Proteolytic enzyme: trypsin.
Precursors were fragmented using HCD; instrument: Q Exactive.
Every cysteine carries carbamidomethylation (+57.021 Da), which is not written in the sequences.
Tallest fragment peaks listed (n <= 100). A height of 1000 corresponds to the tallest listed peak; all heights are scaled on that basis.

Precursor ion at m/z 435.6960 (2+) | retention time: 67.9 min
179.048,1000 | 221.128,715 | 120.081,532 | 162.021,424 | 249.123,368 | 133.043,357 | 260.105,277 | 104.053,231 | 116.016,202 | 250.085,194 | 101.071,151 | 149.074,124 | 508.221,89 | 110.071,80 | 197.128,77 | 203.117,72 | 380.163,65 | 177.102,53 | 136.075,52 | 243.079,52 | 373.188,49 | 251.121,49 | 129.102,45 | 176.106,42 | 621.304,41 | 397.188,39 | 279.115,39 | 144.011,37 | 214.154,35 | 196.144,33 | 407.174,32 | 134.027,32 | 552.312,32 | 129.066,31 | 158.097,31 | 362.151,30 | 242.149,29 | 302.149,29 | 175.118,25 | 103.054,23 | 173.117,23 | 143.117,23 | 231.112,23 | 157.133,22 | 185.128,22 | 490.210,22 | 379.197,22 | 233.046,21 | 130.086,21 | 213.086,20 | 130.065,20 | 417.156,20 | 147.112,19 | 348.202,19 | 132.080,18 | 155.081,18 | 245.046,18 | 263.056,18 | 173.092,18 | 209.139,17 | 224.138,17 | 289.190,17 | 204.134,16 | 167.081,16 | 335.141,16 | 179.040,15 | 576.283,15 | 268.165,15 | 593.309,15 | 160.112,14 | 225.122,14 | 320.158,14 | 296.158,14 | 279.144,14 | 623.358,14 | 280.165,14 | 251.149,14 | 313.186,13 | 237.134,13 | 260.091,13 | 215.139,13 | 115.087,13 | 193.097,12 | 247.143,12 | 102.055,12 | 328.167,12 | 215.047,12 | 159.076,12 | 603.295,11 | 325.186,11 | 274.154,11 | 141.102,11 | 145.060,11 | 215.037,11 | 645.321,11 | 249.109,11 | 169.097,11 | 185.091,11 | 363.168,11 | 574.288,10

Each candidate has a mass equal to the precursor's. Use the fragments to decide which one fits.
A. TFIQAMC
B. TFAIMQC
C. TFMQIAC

Answer: C
Matched b and y ions stand at 2 for A, 3 for B and 7 for C.

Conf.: probable
Fragment ions: 101.07 [imm Q], 104.05 [imm M], 120.08 [imm F], 133.04 [imm C(cam)], 157.13 [IA-CO internal], 179.05 [y1], 185.13 [IA internal], 214.15 [QI-CO internal], 221.13 [a2], 231.11 [b2-H2O], 242.15 [QI internal], 249.12 [b2], 250.09 [y2], 251.12 [FM-CO internal], 260.11 [MQ internal], 279.12 [FM internal], 313.19 [QIA internal], 362.15 [b3-H2O], 363.17 [y3], 373.19 [MQI internal], 380.16 [b3], 407.17 [FMQ internal], 490.21 [b4-H2O], 508.22 [b4], 593.31 [a5], 603.30 [b5-H2O], 621.30 [b5]